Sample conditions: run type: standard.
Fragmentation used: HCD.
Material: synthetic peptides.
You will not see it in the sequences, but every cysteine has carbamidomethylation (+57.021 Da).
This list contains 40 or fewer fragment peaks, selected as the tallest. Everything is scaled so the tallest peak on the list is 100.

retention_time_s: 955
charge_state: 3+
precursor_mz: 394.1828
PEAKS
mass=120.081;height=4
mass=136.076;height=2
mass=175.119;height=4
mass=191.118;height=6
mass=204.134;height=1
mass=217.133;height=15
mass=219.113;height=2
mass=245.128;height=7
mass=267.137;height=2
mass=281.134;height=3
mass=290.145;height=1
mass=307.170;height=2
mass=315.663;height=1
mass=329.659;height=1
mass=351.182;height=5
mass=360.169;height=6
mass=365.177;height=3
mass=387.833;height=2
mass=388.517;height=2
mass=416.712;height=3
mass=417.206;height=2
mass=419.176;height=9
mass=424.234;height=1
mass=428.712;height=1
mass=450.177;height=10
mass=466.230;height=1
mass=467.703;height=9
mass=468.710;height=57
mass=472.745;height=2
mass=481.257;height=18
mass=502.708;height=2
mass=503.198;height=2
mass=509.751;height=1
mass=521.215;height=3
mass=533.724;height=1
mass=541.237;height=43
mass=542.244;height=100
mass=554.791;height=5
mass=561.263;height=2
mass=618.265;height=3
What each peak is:
120.081: immonium F
175.119: y1
217.133: a2
245.128: b2
419.176: y6 2+
468.710: y7 2+
503.198: y4-H2O
521.215: y4
542.244: y8 2+
Match: PFVCRECGR (99%)
PTMs: only the fixed ones; Monoisotopic mass: 1179.5277 Da; Precursor error: -1.0 ppm